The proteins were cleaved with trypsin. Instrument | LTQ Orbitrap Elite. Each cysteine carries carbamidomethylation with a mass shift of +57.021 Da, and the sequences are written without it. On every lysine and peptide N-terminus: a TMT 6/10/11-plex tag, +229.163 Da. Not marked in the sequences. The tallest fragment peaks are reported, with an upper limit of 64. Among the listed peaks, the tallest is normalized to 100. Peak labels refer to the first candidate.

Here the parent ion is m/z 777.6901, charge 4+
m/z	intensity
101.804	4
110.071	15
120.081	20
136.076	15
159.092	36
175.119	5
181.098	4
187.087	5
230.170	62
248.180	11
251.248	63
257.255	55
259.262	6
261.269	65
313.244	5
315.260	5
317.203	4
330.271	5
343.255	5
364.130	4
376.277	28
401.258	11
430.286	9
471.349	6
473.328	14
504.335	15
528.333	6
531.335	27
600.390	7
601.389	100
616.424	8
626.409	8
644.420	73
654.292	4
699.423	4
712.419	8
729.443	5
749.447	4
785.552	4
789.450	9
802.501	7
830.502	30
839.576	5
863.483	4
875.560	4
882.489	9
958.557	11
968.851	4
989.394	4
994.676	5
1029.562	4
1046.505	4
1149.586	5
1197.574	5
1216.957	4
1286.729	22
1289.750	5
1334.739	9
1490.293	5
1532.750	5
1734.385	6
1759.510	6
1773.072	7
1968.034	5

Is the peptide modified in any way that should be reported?
No, none to report.

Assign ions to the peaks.
376.277  y_1 +K
504.335  y_2 +Q
601.389  y_3 +P
729.443  y_4 +Q
317.203  b_1 +S
430.286  b_2 +I
531.335  b_3 +T
644.420  b_4 +L
830.502  b_5 +W
958.557  b_6 +Q
712.419  y_4-NH3
626.409  b_4-H2O
616.424  a_4
802.501  a_5
136.076  Y immonium
159.092  W immonium
230.170  whole tag

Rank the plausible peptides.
{"SITLWQTEQSNDKYLLQPQK": "99%"}

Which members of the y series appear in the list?
y1, y2, y3 and y4.